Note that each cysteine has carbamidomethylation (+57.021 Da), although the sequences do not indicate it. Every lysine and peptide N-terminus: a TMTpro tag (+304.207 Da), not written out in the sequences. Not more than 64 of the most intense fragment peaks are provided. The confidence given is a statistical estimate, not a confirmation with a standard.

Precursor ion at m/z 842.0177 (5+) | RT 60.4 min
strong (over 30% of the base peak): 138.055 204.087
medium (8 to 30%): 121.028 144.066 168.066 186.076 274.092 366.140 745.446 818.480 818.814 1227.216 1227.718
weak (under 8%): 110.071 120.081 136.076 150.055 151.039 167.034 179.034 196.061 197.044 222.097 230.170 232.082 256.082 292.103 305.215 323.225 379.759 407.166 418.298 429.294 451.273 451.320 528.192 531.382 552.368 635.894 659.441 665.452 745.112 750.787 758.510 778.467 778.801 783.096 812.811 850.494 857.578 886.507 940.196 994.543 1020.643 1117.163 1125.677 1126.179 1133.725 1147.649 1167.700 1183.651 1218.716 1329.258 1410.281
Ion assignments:
- 451.320: y1 +K
- 552.368: y2 +T
- 665.452: y3 +I
- 418.298: b1 +L
- 531.382: b2 +L
- 659.441: b3 +Q
- 758.510: b4 +V
- 857.578: b5 +V
- 1020.643: b6 +Y
- 1133.725: b7 +L
- 635.894: b8^2 +H
- 138.055: ox HexNAc fragment
- 144.066: ox HexNAc fragment
- 168.066: ox HexNAc-2H2O
- 186.076: ox HexNAc-H2O
- 204.087: ox HexNAc
- 274.092: ox NeuAc-H2O
- 292.103: ox NeuAc
- 366.140: ox HexHexNAc
- 528.192: ox Hex2HexNAc
- 750.787: Y0^3
- 818.480: Y1^3
- 940.196: Y3^3
- 1125.677: Y0^2
- 1227.216: Y1^2
- 110.071: immonium H
- 136.076: immonium Y
- 305.215: intact tag
- 818.814: Y1^3 isotope
- 1126.179: Y0^2 isotope
- 1227.718: Y1^2 isotope
Best candidate: LLQVVYLHSNN(HexNAc5Hex4NeuAc1)ITK isolated at M+1 (high)
Mods: an N-glycan of composition HexNAc5Hex4NeuAc1 on N11
Formula: C166[13C]14H296N28[15N]4O80
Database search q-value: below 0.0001
Protein: Biglycan (BGN, P21810)
Organism: Homo sapiens
Residues whose order the peaks leave open: S9-N11

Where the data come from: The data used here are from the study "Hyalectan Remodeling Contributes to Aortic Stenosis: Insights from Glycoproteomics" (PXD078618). Derived from Homo sapiens. Experimental condition: material: aortic valve leaflet; extract: guanidine HCl extract, glycopeptide enriched (HILIC-Z); multiplexed groups: control valve, noncalcified and calcified regions of diseased valve, pooled reference. Protein digestion was performed with trypsin. Fragmentation was carried out by HCD, with Orbitrap Ascend as the instrument.